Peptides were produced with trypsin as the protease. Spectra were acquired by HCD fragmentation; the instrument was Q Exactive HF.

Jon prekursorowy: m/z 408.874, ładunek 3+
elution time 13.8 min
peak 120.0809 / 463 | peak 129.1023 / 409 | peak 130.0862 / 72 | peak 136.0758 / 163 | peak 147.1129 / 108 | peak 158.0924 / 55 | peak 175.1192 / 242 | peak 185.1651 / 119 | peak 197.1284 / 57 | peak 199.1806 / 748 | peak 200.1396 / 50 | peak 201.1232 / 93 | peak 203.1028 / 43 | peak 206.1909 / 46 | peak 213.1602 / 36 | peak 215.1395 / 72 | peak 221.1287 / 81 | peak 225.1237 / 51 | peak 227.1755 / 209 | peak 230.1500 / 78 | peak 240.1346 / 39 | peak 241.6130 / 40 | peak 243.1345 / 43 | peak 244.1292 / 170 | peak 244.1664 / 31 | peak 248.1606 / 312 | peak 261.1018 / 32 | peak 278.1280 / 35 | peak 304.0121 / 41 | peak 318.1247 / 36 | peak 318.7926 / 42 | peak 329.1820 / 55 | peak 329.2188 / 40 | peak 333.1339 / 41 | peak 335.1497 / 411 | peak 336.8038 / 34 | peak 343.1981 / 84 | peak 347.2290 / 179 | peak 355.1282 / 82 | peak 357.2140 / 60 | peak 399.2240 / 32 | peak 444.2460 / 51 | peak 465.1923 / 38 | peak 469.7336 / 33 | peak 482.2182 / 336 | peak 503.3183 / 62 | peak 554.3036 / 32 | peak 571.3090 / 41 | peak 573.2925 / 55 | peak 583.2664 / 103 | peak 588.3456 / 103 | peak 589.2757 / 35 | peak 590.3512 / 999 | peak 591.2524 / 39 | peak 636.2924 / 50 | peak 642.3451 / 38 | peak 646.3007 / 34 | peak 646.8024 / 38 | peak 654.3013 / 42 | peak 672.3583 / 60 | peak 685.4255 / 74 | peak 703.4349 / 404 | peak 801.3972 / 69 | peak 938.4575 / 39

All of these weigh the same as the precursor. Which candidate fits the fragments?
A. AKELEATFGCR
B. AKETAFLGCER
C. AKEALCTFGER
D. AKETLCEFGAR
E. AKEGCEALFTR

AKELEATFGCR (A). Count the b and y ions that match: 11 for A, 3 for B, 3 for C, 3 for D and 3 for E.

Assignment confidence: 99%
Peaks accounted for:
  175.1192 y1
  278.1280 y2
  335.1497 y3
  482.2182 y4
  241.6130 y4²⁺
  583.2664 y5
  654.3013 y6
  200.1396 b2
  329.1820 b3
  571.3090 b5
  642.3451 b6
  158.0924 y1-NH3
  261.1018 y2-NH3
  318.1247 y3-NH3
  465.1923 y4-NH3
  636.2924 y6-H2O
  120.0809 Imm-F